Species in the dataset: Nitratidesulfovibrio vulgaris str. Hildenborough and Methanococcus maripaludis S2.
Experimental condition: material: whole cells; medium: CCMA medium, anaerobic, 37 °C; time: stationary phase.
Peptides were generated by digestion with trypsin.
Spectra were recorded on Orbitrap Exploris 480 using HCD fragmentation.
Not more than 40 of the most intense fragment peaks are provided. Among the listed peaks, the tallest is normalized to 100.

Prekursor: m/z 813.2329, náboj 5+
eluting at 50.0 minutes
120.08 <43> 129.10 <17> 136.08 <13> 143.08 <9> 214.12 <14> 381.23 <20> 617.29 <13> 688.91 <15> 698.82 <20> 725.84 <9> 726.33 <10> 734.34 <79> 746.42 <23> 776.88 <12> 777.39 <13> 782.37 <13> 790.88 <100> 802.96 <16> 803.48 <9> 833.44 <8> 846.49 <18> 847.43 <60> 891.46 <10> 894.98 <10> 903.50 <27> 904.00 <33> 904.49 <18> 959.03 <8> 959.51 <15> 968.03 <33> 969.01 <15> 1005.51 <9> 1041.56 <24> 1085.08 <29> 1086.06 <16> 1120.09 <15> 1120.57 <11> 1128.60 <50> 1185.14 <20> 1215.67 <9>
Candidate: NVKHPNNNAEDYALIISSFENSIDGIIEVNRLTPHK (90%)
Modifications: none
Elemental formula: C178H281N51O58
Share of listed intensity explained: 83%
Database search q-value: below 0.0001
Species: Methanococcus maripaludis
Stretches of unproven order: N1-V2, K3-D11, G25-T33, P34-K36
Assignments: immonium F = 120.08; y1-H2O = 129.10; immonium Y = 136.08; b2 = 214.12; y3 = 381.23; b11++ = 617.29; y12++ = 688.91; b12++ = 698.82; b13-NH3++ = 725.84; b13++ = 734.34; y13++ = 746.42; b14-NH3++ = 782.37; b14++ = 790.88; y14++ = 802.96; y15++ = 846.49; b15++ = 847.43; y16-NH3++ = 894.98; y16++ = 903.50; y16++ isotope = 904.00; y17-H2O++ = 959.03; y17-NH3++ = 959.51; y17++ = 968.03; y18++ = 1041.56; y19++ = 1085.08; y20-NH3++ = 1120.09; y20++ = 1128.60; y21++ = 1185.14